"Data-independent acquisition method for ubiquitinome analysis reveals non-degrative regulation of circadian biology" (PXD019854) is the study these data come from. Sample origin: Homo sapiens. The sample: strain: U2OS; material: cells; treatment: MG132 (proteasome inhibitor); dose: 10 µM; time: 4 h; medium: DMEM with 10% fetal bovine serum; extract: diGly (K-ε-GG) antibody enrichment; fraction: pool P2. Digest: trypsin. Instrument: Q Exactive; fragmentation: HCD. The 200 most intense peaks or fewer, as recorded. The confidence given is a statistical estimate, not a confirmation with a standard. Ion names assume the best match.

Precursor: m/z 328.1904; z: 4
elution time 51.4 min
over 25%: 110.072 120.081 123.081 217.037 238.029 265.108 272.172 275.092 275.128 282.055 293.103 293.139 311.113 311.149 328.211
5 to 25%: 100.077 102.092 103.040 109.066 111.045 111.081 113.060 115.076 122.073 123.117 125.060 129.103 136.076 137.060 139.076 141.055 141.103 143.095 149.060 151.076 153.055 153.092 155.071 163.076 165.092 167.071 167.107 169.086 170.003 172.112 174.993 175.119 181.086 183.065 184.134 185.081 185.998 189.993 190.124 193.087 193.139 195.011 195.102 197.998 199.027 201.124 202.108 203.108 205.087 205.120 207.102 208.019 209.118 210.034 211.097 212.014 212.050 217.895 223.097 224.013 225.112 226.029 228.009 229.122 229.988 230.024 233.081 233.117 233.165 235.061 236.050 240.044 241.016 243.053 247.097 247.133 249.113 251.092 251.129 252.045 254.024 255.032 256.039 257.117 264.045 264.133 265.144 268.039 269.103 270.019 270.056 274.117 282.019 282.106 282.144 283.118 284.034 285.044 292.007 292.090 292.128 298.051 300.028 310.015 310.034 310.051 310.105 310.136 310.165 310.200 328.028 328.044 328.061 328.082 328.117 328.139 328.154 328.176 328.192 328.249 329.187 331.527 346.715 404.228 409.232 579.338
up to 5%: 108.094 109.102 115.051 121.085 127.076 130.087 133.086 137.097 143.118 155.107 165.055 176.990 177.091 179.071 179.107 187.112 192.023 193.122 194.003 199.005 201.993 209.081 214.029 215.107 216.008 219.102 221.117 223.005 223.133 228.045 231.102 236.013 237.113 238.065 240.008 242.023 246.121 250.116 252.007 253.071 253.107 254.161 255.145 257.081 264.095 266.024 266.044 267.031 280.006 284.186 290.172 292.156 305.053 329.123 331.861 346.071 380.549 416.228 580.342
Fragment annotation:
175.119: y1
272.172: y2
409.232: y3
205.120: y3^2
579.338: y5
290.172: y5^2
346.715: y6^2
404.228: y7^2
254.161: y2-H2O
255.145: y2-NH3
233.165: a2
328.192: parent^4
110.072: imm. H
120.081: imm. F
121.085: imm. F+i
580.342: y5+i
Best match: LFK[GG]DLGLHPR
Reliability: highly likely
Chemical formula: C60H96N18O15
Monoisotopic mass: 1308.7303 Da
Precursor mass error: +1.7 ppm
From protein: Disco-interacting protein 2 homolog C (DIP2C, Q9Y2E4)
Species: Homo sapiens
Precursor neutral mass: 1308.732 Da
Residues whose order the peaks leave open: L1-K3, G6-L7